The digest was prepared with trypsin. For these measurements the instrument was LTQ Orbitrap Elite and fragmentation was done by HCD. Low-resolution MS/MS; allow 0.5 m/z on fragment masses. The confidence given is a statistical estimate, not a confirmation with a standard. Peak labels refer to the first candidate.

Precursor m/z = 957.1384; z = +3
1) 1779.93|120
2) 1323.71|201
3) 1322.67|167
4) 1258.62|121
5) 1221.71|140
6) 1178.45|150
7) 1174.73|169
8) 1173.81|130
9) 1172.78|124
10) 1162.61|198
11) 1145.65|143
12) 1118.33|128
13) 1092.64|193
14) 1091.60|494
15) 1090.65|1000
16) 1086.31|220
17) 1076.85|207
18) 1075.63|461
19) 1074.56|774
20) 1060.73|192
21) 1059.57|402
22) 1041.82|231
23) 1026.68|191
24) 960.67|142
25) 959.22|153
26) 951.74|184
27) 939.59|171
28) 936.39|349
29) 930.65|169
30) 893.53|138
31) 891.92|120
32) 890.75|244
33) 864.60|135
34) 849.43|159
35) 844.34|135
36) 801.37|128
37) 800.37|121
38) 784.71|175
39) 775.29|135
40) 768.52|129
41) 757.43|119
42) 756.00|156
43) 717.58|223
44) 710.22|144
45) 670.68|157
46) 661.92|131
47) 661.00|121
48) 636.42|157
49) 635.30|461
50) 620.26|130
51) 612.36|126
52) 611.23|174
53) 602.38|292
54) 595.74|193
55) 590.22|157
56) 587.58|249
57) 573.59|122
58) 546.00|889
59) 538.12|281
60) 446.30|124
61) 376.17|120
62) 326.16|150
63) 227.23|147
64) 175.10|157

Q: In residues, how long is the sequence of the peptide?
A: Residues: 25.

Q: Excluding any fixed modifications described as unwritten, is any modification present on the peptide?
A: Yes, this peptide carries oxidation on M11 and oxidation on M18.

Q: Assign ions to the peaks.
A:
175.10 → y_1 +R
446.30 → y_4 +TAV
602.38 → y_6 +GV
717.58 → y_7 +D
864.60 → y_8 +M[Oxidation]
1090.65 → y_10 +PE
546.00 → y_10 2+
1221.71 → y_11 +M
611.23 → y_11 2+
1322.67 → y_12 +T
661.92 → y_12 2+
849.43 → y_15 2+ +M[Oxidation]DI
1118.33 → y_20 2+
635.30 → b_5
960.67 → b_8 +PDL
1059.57 → b_9 +V
1172.78 → b_10 +I
1779.93 → b_15
890.75 → b_15 2+
636.42 → b_5 isotope
1060.73 → b_9 isotope
1091.60 → y_10 isotope

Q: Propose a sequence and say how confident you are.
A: YKELTPDLVIM[Oxidation]DITMPEM[Oxidation]DGVTAVR, probability 0.95

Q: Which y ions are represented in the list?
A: y1, y4, y6, y7, y8, y10, y11, y12, y15 and y20.

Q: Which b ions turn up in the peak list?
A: b5, b8, b9, b10 and b15.